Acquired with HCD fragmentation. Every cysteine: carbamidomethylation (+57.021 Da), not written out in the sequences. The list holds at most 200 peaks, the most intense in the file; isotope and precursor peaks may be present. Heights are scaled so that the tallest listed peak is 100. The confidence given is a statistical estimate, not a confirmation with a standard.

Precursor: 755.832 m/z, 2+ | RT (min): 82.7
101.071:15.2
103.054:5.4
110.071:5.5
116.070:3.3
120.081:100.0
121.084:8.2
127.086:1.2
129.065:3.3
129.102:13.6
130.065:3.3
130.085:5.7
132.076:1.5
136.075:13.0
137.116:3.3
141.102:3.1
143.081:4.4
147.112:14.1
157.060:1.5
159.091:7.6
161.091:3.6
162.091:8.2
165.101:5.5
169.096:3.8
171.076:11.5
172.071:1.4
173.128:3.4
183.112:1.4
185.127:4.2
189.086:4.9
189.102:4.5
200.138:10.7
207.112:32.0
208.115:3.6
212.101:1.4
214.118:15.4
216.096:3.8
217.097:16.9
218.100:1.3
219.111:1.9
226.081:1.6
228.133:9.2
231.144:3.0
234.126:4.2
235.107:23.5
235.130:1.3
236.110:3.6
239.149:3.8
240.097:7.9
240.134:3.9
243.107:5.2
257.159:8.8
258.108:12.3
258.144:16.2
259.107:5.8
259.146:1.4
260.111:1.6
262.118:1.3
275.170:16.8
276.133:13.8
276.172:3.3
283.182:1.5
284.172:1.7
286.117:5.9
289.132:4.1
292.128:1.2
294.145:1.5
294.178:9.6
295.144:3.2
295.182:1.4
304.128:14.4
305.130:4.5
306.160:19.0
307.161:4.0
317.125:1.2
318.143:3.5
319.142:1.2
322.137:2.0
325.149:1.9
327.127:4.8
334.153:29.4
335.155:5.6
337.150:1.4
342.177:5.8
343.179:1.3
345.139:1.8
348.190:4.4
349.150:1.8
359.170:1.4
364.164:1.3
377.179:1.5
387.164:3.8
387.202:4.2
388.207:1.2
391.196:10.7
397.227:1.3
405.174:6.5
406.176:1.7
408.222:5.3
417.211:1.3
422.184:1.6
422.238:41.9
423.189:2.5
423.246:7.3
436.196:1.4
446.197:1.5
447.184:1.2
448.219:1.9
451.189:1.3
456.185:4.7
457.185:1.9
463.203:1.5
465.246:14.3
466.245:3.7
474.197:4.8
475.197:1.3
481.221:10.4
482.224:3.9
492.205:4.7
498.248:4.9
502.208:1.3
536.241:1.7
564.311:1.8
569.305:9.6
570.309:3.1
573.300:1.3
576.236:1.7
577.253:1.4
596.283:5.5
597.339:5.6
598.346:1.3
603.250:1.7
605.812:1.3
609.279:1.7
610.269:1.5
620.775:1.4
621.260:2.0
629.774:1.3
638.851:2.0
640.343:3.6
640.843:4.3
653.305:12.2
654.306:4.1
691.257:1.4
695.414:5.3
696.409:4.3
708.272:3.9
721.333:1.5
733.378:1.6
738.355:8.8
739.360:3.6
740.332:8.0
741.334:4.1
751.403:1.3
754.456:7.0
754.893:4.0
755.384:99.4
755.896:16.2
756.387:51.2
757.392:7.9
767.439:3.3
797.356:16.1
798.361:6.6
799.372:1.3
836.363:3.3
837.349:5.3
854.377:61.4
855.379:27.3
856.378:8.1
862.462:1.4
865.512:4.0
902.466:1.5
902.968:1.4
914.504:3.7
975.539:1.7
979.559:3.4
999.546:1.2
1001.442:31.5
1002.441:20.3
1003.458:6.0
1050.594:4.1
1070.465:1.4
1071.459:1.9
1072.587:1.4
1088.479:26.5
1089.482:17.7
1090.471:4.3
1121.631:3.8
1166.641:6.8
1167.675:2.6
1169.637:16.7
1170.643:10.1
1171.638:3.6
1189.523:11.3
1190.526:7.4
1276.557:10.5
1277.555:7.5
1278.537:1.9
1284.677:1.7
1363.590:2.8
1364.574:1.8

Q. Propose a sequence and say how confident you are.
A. FSSTSFGGSGMGNFK [99%]

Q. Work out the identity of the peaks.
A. 120.081 immonium F, 121.084 immonium F+i, 129.102 y(1)-H2O, 130.085 y(1)-NH3, 147.112 y(1), 161.091 internal-ST-CO, 171.076 internal-ST-H2O, 172.071 internal-GN, 189.086 internal-ST, 207.112 a(2), 208.115 a(2)+i, 217.097 b(2)-H2O, 218.100 b(2)-H2O+i, 235.107 b(2), 236.110 b(2)+i, 262.118 internal-NF, 276.172 y(2)-H2O, 292.128 internal-SFG, 294.145 a(3), 294.178 y(2), 295.182 y(2)+i, 304.128 b(3)-H2O, 305.130 b(3)-H2O+i, 322.137 b(3), 349.150 internal-SFGG, 391.196 y(3)-NH3, 405.174 b(4)-H2O, 406.176 b(4)-H2O+i, 408.222 y(3), 423.189 b(4), 448.219 y(4)-NH3, 465.246 y(4), 466.245 y(4)+i, 492.205 b(5)-H2O, 596.283 y(5), 629.774 y(13)-H2O²⁺, 653.305 y(6), 654.306 y(6)+i, 740.332 y(7), 741.334 y(7)+i, 797.356 y(8), 798.361 y(8)+i, 836.363 y(9)-H2O, 837.349 y(9)-NH3, 854.377 y(9), 855.379 y(9)+i, 856.378 y(9)+2i, 1001.442 y(10), 1002.441 y(10)+i, 1070.465 y(11)-H2O, 1071.459 y(11)-NH3, 1088.479 y(11), 1089.482 y(11)+i, 1189.523 y(12), 1190.526 y(12)+i, 1276.557 y(13), 1277.555 y(13)+i, 1363.590 y(14)

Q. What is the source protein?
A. DnaJ homolog subfamily B member 6 (DNAJB6, O75190), residues 175 to 189.

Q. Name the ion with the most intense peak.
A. The m/z 120.081 peak is immonium F, meaning the immonium ion of phenylalanine.